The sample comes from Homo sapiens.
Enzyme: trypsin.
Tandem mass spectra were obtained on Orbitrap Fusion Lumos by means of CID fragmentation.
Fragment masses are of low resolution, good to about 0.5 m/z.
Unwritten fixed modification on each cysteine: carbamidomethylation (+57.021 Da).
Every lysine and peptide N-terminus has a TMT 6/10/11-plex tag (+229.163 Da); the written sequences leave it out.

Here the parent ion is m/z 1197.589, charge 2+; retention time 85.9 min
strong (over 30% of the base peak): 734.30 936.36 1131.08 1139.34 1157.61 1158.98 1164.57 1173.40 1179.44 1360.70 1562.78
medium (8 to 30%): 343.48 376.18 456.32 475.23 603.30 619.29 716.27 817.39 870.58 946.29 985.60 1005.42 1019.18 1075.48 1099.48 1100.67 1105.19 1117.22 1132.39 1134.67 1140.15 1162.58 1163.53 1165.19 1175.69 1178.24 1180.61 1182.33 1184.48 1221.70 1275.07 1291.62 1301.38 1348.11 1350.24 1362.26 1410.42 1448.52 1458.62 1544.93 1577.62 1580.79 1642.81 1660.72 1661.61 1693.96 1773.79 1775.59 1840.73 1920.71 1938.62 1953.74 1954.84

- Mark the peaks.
  y1 = 376.18, y2 = 475.23, y3 = 603.30, y5 = 817.39, y7 = 1075.48, y8 = 1162.58, y9 = 1291.62, y10 = 1458.62, y12 = 1660.72, y13 = 1775.59, y14 = 1938.62, b2 = 456.32, b3 = 619.29, b4 = 734.30, b6 = 936.36, b10 = 1448.52, b11 = 1577.62, y10-H3PO4 = 1360.70, y12-H3PO4 = 1562.78, y14-H3PO4 = 1840.73, y15-H3PO4 = 1953.74, b7-H3PO4 = 1005.42, b12-H3PO4 = 1580.79, b13-H2O = 1773.79, b4-H2O or y4 = 716.27, y14-H2O or b15-H3PO4 = 1920.71, y12 isotope = 1661.61, y15-H3PO4 isotope = 1954.84

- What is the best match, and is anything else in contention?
  IIYDSDS(+79.97)ESEETLQVK
Reliability: 95%

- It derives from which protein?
  Replication factor C subunit 1 (RFC1, P35251), residues 65 to 80.

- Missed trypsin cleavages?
  There are none.